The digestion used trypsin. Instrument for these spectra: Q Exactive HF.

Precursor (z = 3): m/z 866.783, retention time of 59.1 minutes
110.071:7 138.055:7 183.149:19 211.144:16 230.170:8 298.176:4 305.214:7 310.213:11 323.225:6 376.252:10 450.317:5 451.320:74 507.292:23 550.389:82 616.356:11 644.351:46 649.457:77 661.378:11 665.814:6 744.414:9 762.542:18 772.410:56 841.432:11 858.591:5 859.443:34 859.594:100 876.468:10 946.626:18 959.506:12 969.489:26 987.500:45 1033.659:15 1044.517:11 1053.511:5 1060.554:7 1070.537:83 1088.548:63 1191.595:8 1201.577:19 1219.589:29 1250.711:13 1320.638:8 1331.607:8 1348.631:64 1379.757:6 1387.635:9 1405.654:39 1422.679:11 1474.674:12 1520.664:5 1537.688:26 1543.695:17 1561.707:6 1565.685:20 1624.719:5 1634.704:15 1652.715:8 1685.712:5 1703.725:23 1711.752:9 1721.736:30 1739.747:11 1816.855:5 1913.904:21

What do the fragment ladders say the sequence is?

The precursor, m/z 866.783 with charge state 3+, has neutral mass 2597.327 Da.

y series, reading in from the C-terminus, initial value water plus a proton (19.018):
y1 451.320: +432.302 = K(+304.21)
y2 550.389: +99.069 = V
y3 649.457: +99.068 = V
y4 762.542: +113.085 = L/I
y5 859.594: +97.052 = P
y6 946.626: +87.032 = S
y7 1033.659: +87.033 = S
y9 1250.711: +217.052 = a gap that could be C(+57.02) + G
y10 1379.757: +129.046 = E
The gap from the last y ion to the whole peptide (MH+) is 1218.58, which corresponds to residues left unassigned

The b ladder begins at 1.007 (a proton) and is read from the N-terminus:
b1 376.252: +375.245 = A with the terminal +304.21
b2 507.292: +131.040 = M
b3 644.351: +137.059 = H
b4 772.410: +128.059 = Q
b5 859.443: +87.033 = S
b6 987.500: +128.057 = Q
b7 1088.548: +101.048 = T
b8 1219.589: +131.041 = M
b9 1348.631: +129.042 = E
b10 1405.654: +57.023 = G
b11 1565.685: +160.031 = C(+57.02)
b12 1652.715: +87.030 = S
b13 1739.747: +87.032 = S

The spectrum matches (tmtpro)-AMHQSQTMEGC(cam)SSPIVVK(tmtpro), whose calculated mass is 2597.326 Da. These steps cannot tell L from I.

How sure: very strong, 99%
Annotation: 110.071 is imm(H); 183.149 is PI-CO internal; 211.144 is PI internal; 298.176 is SPI internal; 305.214 is tag ion; 310.213 is PIV internal; 376.252 is b1; 451.320 is y1; 507.292 is b2; 550.389 is y2; 616.356 is a3; 644.351 is b3; 649.457 is y3; 665.814 is b9-H2O(2+); 744.414 is a4; 762.542 is y4; 772.410 is b4; 841.432 is b5-H2O; 859.443 is b5; 859.594 is y5; 946.626 is y6; 959.506 is a6; 969.489 is b6-H2O; 987.500 is b6; 1033.659 is y7; 1060.554 is a7; 1070.537 is b7-H2O; 1088.548 is b7; 1191.595 is a8; 1201.577 is b8-H2O; 1219.589 is b8; 1250.711 is y9; 1320.638 is a9; 1331.607 is b9-NH3; 1348.631 is b9; 1379.757 is y10; 1387.635 is b10-H2O; 1405.654 is b10; 1537.688 is a11; 1565.685 is b11; 1624.719 is a12; 1634.704 is b12-H2O; 1652.715 is b12; 1711.752 is a13; 1721.736 is b13-H2O; 1739.747 is b13